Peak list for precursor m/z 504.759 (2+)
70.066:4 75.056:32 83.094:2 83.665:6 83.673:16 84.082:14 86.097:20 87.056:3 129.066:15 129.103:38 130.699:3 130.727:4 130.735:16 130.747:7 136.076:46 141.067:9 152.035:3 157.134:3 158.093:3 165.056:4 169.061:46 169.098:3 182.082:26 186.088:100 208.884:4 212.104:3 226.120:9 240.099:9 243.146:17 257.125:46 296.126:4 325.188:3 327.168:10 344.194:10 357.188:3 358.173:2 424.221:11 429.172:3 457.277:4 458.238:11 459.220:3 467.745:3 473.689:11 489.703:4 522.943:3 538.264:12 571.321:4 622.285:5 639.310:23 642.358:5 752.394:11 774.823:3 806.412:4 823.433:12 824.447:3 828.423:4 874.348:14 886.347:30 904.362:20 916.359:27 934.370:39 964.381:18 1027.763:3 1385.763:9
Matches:
1. GQALTNKNY (99%)
Modified residues: none | Theoretical neutral mass: 1007.5036 Da | Matched intensity: 52% | Protein match: Ceruloplasmin (CP, P00450) | Residues: 301-309 | Species: Homo sapiens | Neutral mass: 1007.503 Da | Stretches of unproven order: G1-Q2
Annotated peaks:
y1 182.082
y2 296.126
y3 424.221
y4 538.264
y5 639.310
y6 752.394
y7 823.433
b2 186.088
b3 257.125
y5-NH3 622.285
y7-NH3 806.412
b2-NH3 169.061
b3-NH3 240.099
a2 158.093
internal NK 243.146
internal TNK 344.194
internal NKN 357.188
internal LTNK 457.277
internal TNKN 458.238
imm. K-NH3 84.082
imm. L/I 86.097
imm. N 87.056
imm. Y 136.076

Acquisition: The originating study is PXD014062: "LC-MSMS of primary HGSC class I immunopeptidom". The sample was obtained from Homo sapiens. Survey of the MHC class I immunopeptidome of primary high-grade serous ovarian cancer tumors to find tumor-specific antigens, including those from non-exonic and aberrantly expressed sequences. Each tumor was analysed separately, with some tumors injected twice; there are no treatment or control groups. Sample details: material: ovarian tumor tissue; clinical group: high-grade serous ovarian carcinoma; extract: MHC class I immunoprecipitated peptides (W6/32). These are peptides measured without any protease digest. Spectrometer: Q Exactive HF.